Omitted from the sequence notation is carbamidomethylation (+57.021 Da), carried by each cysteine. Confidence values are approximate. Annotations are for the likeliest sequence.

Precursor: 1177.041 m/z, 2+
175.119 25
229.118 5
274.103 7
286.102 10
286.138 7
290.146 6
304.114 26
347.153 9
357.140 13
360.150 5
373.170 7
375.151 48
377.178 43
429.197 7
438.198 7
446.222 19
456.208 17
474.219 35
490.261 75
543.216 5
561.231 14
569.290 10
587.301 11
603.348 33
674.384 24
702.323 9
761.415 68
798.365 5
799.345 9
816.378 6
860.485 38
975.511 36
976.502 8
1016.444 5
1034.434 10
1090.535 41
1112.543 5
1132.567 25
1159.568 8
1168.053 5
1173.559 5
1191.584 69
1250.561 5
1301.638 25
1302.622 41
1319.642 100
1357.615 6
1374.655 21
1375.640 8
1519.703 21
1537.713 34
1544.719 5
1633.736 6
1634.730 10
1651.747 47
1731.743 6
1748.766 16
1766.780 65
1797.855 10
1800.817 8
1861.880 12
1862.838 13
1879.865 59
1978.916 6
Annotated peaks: {"175.119": "y1 +R", "290.146": "y2 +D", "377.178": "y3 +S", "490.261": "y4 +L", "603.348": "y5 +I", "674.384": "y6 +A", "761.415": "y7 +S", "860.485": "y8 +V", "975.511": "y9 +D", "1090.535": "y10 +D", "1191.584": "y11 +T", "1319.642": "y12 +Q", "1537.713": "y13 +W[+31.9898]", "1651.747": "y14 +N", "1766.780": "y15 +D", "1879.865": "y16 +L", "1978.916": "y17 +V", "304.114": "b3 +TSD", "375.151": "b4 +A", "474.219": "b5 +V", "587.301": "b6 +L", "702.323": "b7 +D", "816.378": "b8 +N", "1034.434": "b9 +W[+31.9898]", "360.150": "y3-NH3", "1301.638": "y12-H2O", "1302.622": "y12-NH3", "1519.703": "y13-H2O", "1633.736": "y14-H2O", "1634.730": "y14-NH3", "1748.766": "y15-H2O", "1862.838": "y16-NH3", "286.102": "b3-H2O", "357.140": "b4-H2O", "456.208": "b5-H2O", "569.290": "b6-H2O", "798.365": "b8-H2O", "799.345": "b8-NH3", "347.153": "a4", "446.222": "a5", "229.118": "int(LD)", "274.103": "int(SDA)", "286.138": "int(DAV)", "373.170": "int(SDAV)", "561.231": "int(LDNW[+31.9898])"}
Matches:
  TSDAVLDNW[+31.9898]QTDDVSAILSDR - fairly high, 90%
Formula: C97H153N27O41
Theoretical neutral mass: 2352.0717 Da
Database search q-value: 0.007
Protein's organism: Segatella baroniae
Measured neutral mass: 2352.067 Da

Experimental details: The sample analysed here came from Segatella baroniae B14. Experimental condition: strain: B14; material: cells; medium: M2-B. The proteins underwent trypsin digestion. Tandem mass spectra were obtained on Q Exactive HF by means of HCD fragmentation.